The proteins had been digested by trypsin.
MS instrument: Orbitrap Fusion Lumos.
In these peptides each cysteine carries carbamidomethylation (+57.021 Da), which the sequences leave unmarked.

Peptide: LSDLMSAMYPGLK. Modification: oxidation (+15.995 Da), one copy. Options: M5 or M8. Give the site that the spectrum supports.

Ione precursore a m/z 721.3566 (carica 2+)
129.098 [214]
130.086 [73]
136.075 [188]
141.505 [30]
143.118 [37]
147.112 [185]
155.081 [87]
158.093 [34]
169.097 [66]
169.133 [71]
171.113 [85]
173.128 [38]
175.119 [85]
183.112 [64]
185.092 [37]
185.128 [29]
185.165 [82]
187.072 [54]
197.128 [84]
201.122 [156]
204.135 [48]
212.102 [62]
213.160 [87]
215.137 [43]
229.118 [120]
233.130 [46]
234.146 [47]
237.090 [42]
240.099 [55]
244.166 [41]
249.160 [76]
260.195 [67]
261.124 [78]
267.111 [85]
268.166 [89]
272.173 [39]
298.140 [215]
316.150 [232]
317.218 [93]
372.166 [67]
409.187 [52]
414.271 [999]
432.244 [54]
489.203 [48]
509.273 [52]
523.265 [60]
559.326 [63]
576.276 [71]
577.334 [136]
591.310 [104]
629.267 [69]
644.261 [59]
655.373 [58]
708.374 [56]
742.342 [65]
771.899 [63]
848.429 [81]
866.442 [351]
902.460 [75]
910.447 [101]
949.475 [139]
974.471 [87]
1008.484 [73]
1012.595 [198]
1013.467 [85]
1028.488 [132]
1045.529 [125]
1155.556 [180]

The fragment evidence, y6 at 708.374 and y8 at 866.442, agrees with M5 but not with M8. The location is M5: LSDLM[Oxidation]SAMYPGLK.

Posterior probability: 0.99
Assignments: 147.11 (y1), 260.20 (y2), 317.22 (y3), 414.27 (y4), 577.33 (y5), 708.37 (y6), 866.44 (y8), 1013.47 (y9), 201.12 (b2), 316.15 (b3), 130.09 (y1-17), 848.43 (y8-18), 949.48 (y9-64), 183.11 (b2-18), 298.14 (b3-18), 173.13 (a2), 143.12 (GL-28 internal), 155.08 (PG internal), 171.11 (GL internal), 229.12 (DL internal), 233.13 (LM[Oxidation]-28 internal), 261.12 (LM[Oxidation] internal), 268.17 (PGL internal), 136.08 (imm Y)